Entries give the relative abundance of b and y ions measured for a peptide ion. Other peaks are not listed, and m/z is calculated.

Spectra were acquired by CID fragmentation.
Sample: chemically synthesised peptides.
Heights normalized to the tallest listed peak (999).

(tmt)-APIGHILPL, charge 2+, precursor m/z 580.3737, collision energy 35
1. (466.300 999) = b7²⁺
2. (931.593 529) = b7
3. (409.758 500) = b6²⁺
4. (229.155 260) = y2
5. (353.216 220) = b5²⁺
6. (818.509 130) = b6
7. (342.239 70) = y3
8. (705.424 50) = b5
9. (514.826 40) = b8²⁺
10. (568.366 20) = b4
11. (859.540 10) = y8

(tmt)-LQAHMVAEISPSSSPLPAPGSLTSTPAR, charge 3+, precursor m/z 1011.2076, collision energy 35
1. (939.503 999) = b16²⁺
2. (1154.616 959) = y12
3. (861.955 769) = y18²⁺
4. (986.527 759) = y10
5. (1364.753 699) = y14
6. (555.302 529) = b8²⁺
7. (988.030 410) = b17²⁺
8. (1309.714 410) = b10
9. (1222.682 380) = b9
10. (834.435 360) = b14²⁺
11. (1023.548 330) = b18²⁺
12. (655.360 310) = b10²⁺
13. (611.844 300) = b9²⁺
14. (905.471 280) = y19²⁺
15. (980.555 250) = b7
16. (1722.902 190) = y18
17. (577.812 170) = y12²⁺
18. (682.880 170) = y14²⁺
19. (1109.598 170) = b8
20. (747.403 160) = b12²⁺
21. (909.518 160) = b6
22. (455.263 130) = b6²⁺
23. (632.336 120) = y6
24. (1451.785 120) = y15
25. (405.728 110) = b5²⁺
26. (493.767 110) = y10²⁺
27. (542.350 110) = b3
28. (679.409 110) = b4
29. (810.449 110) = b5
30. (1200.643 110) = b22²⁺
31. (490.781 100) = b7²⁺
32. (832.452 100) = y8
33. (962.013 90) = y20²⁺
34. (1294.683 90) = b24²⁺
35. (343.209 80) = y3
36. (726.396 80) = y15²⁺
37. (1251.167 80) = b23²⁺
38. (1809.934 80) = y19
39. (340.208 70) = b4²⁺
40. (882.961 70) = b15²⁺
41. (1345.184 70) = y27²⁺
42. (531.289 60) = y5
43. (703.887 60) = b11²⁺
44. (889.474 60) = y9
45. (1057.564 60) = y11
46. (1267.700 60) = y13
47. (1667.862 60) = b14
48. (471.313 50) = b2
49. (745.420 50) = y7
50. (790.919 50) = b13²⁺
51. (813.428 50) = y17²⁺
52. (1100.585 50) = b20²⁺
53. (1111.587 50) = y23²⁺
54. (1538.817 50) = y16
55. (634.354 40) = y13²⁺
56. (769.912 40) = y16²⁺
57. (1144.101 40) = b21²⁺
58. (1177.107 40) = y24²⁺
59. (1245.636 40) = y25²⁺
60. (1429.252 40) = b27²⁺
61. (1877.999 40) = b16
62. (444.257 30) = y4
63. (529.285 30) = y11²⁺
64. (1072.075 30) = b19²⁺
65. (1281.155 30) = y26²⁺
66. (1026.534 20) = y21²⁺
67. (1062.053 20) = y22²⁺
68. (1393.733 20) = b26²⁺
69. (1406.766 20) = b11
70. (1493.798 20) = b12
71. (1580.830 20) = b13
72. (1625.849 20) = y17
73. (445.241 10) = y9²⁺
74. (1923.018 10) = y20

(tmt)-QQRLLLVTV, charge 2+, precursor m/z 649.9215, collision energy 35
1. (540.858 999) = b7²⁺
2. (491.324 739) = b6²⁺
3. (591.382 390) = b8²⁺
4. (434.782 220) = b5²⁺
5. (981.641 160) = b6
6. (1080.709 160) = b7
7. (868.557 80) = b5
8. (219.134 50) = y2
9. (642.388 50) = b3
10. (941.614 50) = y8
11. (358.229 40) = b1
12. (378.240 40) = b4²⁺
13. (486.287 20) = b2
14. (755.473 20) = b4
15. (813.556 20) = y7
16. (471.311 10) = y8²⁺

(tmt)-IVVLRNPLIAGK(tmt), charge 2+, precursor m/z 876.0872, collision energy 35
1. (827.555 999) = y6
2. (504.334 669) = y3
3. (1247.840 649) = b9
4. (924.619 569) = b6
5. (941.598 490) = y7
6. (433.297 430) = y2
7. (541.391 390) = b3
8. (810.576 380) = b5
9. (1318.877 340) = b10
10. (1408.920 300) = y11
11. (442.323 270) = b2
12. (617.418 260) = y4
13. (343.254 240) = b1
14. (654.475 230) = b4
15. (1134.756 220) = b8
16. (1097.699 200) = y8
17. (376.276 190) = y1
18. (1210.783 190) = y9
19. (1309.852 190) = y10
20. (1375.899 150) = b11
21. (704.964 140) = y11²⁺
22. (659.942 120) = b10²⁺
23. (655.430 110) = y10²⁺
24. (624.424 100) = b9²⁺
25. (688.453 70) = b11²⁺
26. (730.502 70) = y5
27. (414.281 50) = y6²⁺
28. (567.882 50) = b8²⁺
29. (549.353 30) = y8²⁺
30. (605.895 30) = y9²⁺
31. (1021.672 30) = b7
32. (462.813 20) = b6²⁺
33. (511.340 20) = b7²⁺

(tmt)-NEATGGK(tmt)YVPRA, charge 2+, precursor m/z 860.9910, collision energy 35
1. (816.467 999) = b11²⁺
2. (689.388 330) = y11²⁺
3. (1248.726 290) = y10
4. (473.256 260) = b2
5. (1378.773 240) = b9
6. (624.867 230) = y10²⁺
7. (640.356 220) = b8²⁺
8. (1177.689 210) = y9
9. (1076.641 200) = y8
10. (544.293 190) = b3
11. (759.383 160) = b6
12. (962.598 150) = y6
13. (605.341 120) = y5
14. (645.341 110) = b4
15. (344.213 100) = b1
16. (1279.705 90) = b8
17. (343.209 80) = y3
18. (702.362 80) = b5
19. (1377.769 80) = y11
20. (738.417 70) = b10²⁺
21. (1019.620 70) = y7
22. (442.277 60) = y4
23. (558.824 60) = b7²⁺
24. (589.348 60) = y9²⁺
25. (1116.641 50) = b7
26. (510.314 40) = y7²⁺
27. (1475.826 30) = b10
28. (538.824 20) = y8²⁺

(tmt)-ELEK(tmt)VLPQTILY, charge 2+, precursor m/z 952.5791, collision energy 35
1. (862.042 999) = b11²⁺
2. (805.500 799) = b10²⁺
3. (1170.750 679) = b6
4. (748.958 559) = b9²⁺
5. (585.879 290) = b6²⁺
6. (734.408 230) = y6
7. (698.434 220) = b8²⁺
8. (1057.666 170) = b5
9. (847.492 60) = y7
10. (601.339 40) = b3
11. (958.597 40) = b4
12. (634.405 30) = b7²⁺
13. (1303.819 30) = y9
14. (716.934 20) = y10²⁺
15. (1395.861 20) = b8
16. (359.213 10) = b1
17. (472.297 10) = b2
18. (1545.945 10) = y11